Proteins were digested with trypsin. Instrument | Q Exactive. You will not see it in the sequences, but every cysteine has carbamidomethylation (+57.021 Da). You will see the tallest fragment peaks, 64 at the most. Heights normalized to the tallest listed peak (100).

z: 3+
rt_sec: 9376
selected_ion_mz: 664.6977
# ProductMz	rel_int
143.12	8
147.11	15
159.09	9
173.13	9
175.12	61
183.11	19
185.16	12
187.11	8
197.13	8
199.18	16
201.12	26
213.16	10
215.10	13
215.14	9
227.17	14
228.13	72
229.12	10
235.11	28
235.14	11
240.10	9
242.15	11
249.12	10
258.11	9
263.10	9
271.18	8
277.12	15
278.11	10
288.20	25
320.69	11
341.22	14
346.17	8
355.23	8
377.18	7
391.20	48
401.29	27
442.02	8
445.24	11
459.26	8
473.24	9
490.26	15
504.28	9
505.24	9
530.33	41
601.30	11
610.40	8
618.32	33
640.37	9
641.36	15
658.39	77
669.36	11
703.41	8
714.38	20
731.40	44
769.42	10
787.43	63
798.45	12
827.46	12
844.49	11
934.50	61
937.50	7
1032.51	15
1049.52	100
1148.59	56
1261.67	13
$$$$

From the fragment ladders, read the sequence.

Precursor m/z 664.6977, charge 3+, neutral mass 1991.071 Da.

Reading from the C-terminal end, the y series starts at water plus a proton (19.018):
y1 175.12: +156.10 = R
y2 288.20: +113.08 = L/I
y3 401.29: +113.09 = L/I
y4 530.33: +129.04 = E
y5 658.39: +128.06 = Q
y6 787.43: +129.04 = E
y7 934.50: +147.07 = F
y8 1049.52: +115.02 = D
y9 1148.59: +99.07 = V
y10 1261.67: +113.08 = L/I
MH+ minus the last y ion: 730.41 = an open gap

b series, N-terminal end first, starting from the mass of a proton (1.007):
b2 228.13: +227.12 = a gap that could be A + R, or L/I + N, or Q + V
b3 391.20: +163.07 = Y
b4 490.26: +99.06 = V
b5 618.32: +128.06 = Q
b6 731.40: +113.08 = L/I
b7 844.49: +113.09 = L/I

Reading, N- to C-terminus: <227.12>YVQLLVDFEQELLR (unresolved stretches are given as masses). Any L could be I.

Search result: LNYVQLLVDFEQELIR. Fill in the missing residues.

- LN: calculated 227.127, observed 227.12
Total: 1991.073 Da calculated, 1991.071 Da from the precursor.

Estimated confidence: near certain
Assignments:
- y1, 175.12
- y2, 288.20
- y3, 401.29
- y4, 530.33
- y5, 658.39
- y6, 787.43
- y7, 934.50
- y8, 1049.52
- y9, 1148.59
- y10, 1261.67
- b2, 228.13
- b3, 391.20
- b4, 490.26
- b5, 618.32
- b6, 731.40
- b7, 844.49
- y2-NH3, 271.18
- y5-H2O, 640.37
- y5-NH3, 641.36
- y5-H2O 2+, 320.69
- y6-H2O, 769.42
- b4-NH3, 473.24
- b5-NH3, 601.30
- b6-NH3, 714.38
- b7-NH3, 827.46
- a6, 703.41
- internal LV-CO, 185.16
- internal VD-CO, 187.11
- internal LL-CO, 199.18
- internal LV, 213.16
- internal VD, 215.10
- internal LL, 227.17
- internal DF-CO, 235.11
- internal EQ-H2O, 240.10
- internal QL, 242.15
- internal FE-CO, 249.12
- internal EQ, 258.11
- internal DF, 263.10
- internal FE, 277.12
- internal NY, 278.11
- internal VQL, 341.22
- internal QLL, 355.23
- internal NYV, 377.18
- internal YVQL, 504.28
- internal NYVQ, 505.24